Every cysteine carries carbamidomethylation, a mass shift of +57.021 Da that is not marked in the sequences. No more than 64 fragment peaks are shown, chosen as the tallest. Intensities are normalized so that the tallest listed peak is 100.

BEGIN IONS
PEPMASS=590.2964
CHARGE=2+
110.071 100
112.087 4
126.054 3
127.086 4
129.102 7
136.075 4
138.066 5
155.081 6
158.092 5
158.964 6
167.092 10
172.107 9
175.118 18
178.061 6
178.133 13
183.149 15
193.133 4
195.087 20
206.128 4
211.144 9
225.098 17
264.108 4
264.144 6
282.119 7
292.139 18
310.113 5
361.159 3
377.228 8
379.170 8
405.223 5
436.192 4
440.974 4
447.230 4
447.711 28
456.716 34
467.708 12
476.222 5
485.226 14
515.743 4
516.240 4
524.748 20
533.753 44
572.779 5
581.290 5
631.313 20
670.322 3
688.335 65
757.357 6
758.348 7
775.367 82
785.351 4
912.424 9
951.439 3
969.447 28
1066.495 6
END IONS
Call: LPGHSGPSGTNR
How sure: secure, 99%
PTMs: none
Formula: C48H78N18O17
Monoisotopic mass: 1178.5792 Da
Mass error: -0.8 ppm
Neutral mass: 1178.578 Da
Peptide ends: one end was not made by the enzyme
Residues whose order the peaks leave open: P7-S8, G9-N11
Peak annotations:
  175.118 y1
  447.230 y4
  631.313 y6
  688.335 y7
  775.367 y8
  912.424 y9
  456.716 y9 2+
  969.447 y10
  485.226 y10 2+
  1066.495 y11
  533.753 y11 2+
  211.144 b2
  405.223 b4
  158.092 y1-NH3
  670.322 y7-H2O
  757.357 y8-H2O
  447.711 y9-H2O 2+
  951.439 y10-H2O
  476.222 y10-H2O 2+
  524.748 y11-H2O 2+
  193.133 b2-H2O
  183.149 a2
  377.228 a4
  581.290 precursor-H2O 2+
  127.086 int(PG-CO)
  155.081 int(PG)
  167.092 int(GH-CO)
  195.087 int(GH)
  225.098 int(HS)
  264.108 int(GHS-H2O)
  282.119 int(GHS)
  292.139 int(PGH)
  379.170 int(PGHS)
  436.192 int(PGHSG)
  110.071 Imm-H
  112.087 Imm-R-NH3

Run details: The sample analysed here came from Rattus norvegicus. Sample details: method: nanoLC-MS/MS, data-dependent acquisition, label-free. For digestion, trypsin was used.